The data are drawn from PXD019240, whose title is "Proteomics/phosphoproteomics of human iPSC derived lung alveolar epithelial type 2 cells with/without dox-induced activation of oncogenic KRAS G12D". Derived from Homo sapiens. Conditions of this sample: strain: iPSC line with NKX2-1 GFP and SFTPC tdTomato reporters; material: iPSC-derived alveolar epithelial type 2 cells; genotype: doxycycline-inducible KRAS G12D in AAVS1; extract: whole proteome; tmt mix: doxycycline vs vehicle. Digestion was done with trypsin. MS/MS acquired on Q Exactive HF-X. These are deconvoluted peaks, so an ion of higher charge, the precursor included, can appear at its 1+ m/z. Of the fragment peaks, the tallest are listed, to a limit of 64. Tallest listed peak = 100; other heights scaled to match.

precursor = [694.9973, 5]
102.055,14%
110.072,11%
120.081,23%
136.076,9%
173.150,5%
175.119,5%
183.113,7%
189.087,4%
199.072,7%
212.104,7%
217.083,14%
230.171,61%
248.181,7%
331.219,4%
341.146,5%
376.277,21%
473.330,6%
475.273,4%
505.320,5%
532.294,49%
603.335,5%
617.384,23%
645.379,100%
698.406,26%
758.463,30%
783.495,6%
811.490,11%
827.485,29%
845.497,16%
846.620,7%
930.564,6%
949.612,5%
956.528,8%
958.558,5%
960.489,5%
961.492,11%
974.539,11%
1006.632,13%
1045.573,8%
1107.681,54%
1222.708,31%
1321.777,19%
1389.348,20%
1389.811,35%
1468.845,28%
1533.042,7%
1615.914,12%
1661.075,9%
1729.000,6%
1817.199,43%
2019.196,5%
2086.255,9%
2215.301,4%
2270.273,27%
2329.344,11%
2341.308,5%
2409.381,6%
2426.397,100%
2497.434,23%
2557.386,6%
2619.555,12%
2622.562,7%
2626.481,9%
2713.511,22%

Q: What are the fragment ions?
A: y1 +K(+229.16) 376.277, y2 +E 505.320, y4 +SK(+229.16) 949.612, y5 +G 1006.632, y6 +T 1107.681, y7 +D 1222.708, y8 +V 1321.777, y9 +F 1468.845, y10 +F 1615.914, y11 +L 1729.000, y12 +K(+229.16) 2086.255, y13 +E 2215.301, y14 +N 2329.344, y15 +P 2426.397, y16 +A 2497.434, y17 +E 2626.481, y18 +S 2713.511, b1 +(+229.16)-T 331.219, b3 +SG 475.273, b4 +G 532.294, b5 +L 645.379, b6 +L 758.463, b7 +S 845.497, b8 +E 974.539, b9 +A 1045.573, y15-17 2409.381, b7-18 827.485, b8-18 956.528, a5 617.384, int SE-28 189.087, int SE-18 199.072, int PN 212.104, int SE 217.083, int PNE 341.146, int PNEK(+229.16) 698.406, int PNEK(+229.16)L 811.490, int PNEK(+229.16)LF 958.558, Imm-E 102.055, Imm-F 120.081, whole tag 230.171

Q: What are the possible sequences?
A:
1. (+229.16)-TSGGLLSEAPNEK(+229.16)LFFVDTGSK(+229.16)EK(+229.16) (0.99)

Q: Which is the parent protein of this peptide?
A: Ribosome biogenesis protein NOP53 (NOP53, Q9NZM5), residues 73 to 96.

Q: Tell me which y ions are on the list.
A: y1, y2, y4, y5, y6, y7, y8, y9, y10, y11, y12, y13, y14, y15, y16, y17 and y18.

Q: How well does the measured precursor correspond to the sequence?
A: Compared with the calculated m/z (694.9969), the error amounts to +0.6 ppm.